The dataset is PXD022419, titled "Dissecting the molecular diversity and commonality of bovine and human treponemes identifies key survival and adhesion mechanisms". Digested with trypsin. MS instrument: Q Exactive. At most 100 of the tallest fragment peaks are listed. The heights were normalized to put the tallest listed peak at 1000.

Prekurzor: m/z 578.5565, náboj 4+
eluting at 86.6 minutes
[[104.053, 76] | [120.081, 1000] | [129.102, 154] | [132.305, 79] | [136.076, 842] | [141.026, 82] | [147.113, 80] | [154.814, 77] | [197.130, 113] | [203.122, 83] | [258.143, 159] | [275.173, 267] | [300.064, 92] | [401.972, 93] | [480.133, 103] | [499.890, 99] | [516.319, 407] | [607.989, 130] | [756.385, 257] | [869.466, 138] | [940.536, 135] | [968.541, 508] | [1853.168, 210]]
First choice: IIERDEIVYAFTDMVAAVQK
Confidence: 90%
Modified residues: none; Chemical formula: C104H167N25O32S; Calculated monoisotopic mass: 2310.1930 Da; Precursor mass error: +1.7 ppm; Measured neutral mass: 2310.197 Da; Order not shown by the fragments: I1-E6, Y9-V15, A16-V18
Fragment annotation:
104.053  imm. M
120.081  imm. F
129.102  y1-H2O+
136.076  imm. Y
147.113  y1+
258.143  y2-NH3+
275.173  y2+
516.319  y5+
756.385  b6+
869.466  b7+
968.541  b8+